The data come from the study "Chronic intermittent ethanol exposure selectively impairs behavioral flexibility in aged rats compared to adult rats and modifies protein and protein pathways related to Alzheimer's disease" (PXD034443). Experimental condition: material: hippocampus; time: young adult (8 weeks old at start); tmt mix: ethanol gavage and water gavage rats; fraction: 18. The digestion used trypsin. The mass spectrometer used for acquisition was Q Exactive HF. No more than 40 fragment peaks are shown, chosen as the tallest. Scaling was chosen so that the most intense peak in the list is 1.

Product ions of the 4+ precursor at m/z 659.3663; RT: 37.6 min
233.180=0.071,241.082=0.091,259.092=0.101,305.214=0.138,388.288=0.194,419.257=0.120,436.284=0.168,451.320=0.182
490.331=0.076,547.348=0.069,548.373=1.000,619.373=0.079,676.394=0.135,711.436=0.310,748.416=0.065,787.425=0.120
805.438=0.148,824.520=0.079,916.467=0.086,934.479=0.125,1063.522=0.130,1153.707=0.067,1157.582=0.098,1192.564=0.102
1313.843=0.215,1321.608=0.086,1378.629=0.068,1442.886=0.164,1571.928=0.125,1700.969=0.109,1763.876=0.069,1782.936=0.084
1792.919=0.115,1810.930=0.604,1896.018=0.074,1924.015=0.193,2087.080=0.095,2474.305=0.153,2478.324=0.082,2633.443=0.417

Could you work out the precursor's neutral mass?
(m/z − 1.00728) × 4 = 2633.436 Da.

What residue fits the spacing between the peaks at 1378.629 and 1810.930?
For a gap of 432.301, the match is lysine (K) with a TMTpro tag, with residue mass 432.302.

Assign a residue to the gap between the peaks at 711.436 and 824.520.
Observed difference: 113.084. Matching residue: leucine or isoleucine (L/I). Residue mass: 113.084.

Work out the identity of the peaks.
y1 (451.32); y2 (548.37); y3 (711.44); y4 (824.52); y6 (1313.84); y7 (1442.89); y8 (1571.93); y9 (1700.97); b3 (547.35); b4 (676.39); b5 (805.44); b6 (934.48); b7 (1063.52); b8 (1192.56); b9 (1321.61); b10 (1378.63); b11 (1810.93); b12 (1924.02); b13 (2087.08); b5-H2O (787.43); b6-H2O (916.47); b11-H2O (1792.92); a11 (1782.94); a12 (1896.02); internal EE-H2O (241.08); internal EE (259.09); internal GK[+304.2071] (490.33); internal GK[+304.2071]E (619.37); internal GK[+304.2071]EE (748.42); tag ion (305.21)

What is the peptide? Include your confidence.
GGK[+304.2071]EEEEEEGK[+304.2071]IYPK[+304.2071]
Match probability: 99%
Other contenders: none close

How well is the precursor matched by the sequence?
Computed m/z 659.3665, giving -0.3 ppm error.

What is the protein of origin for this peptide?
Secretogranin-1 (Chgb, O35314), residues 159 to 173.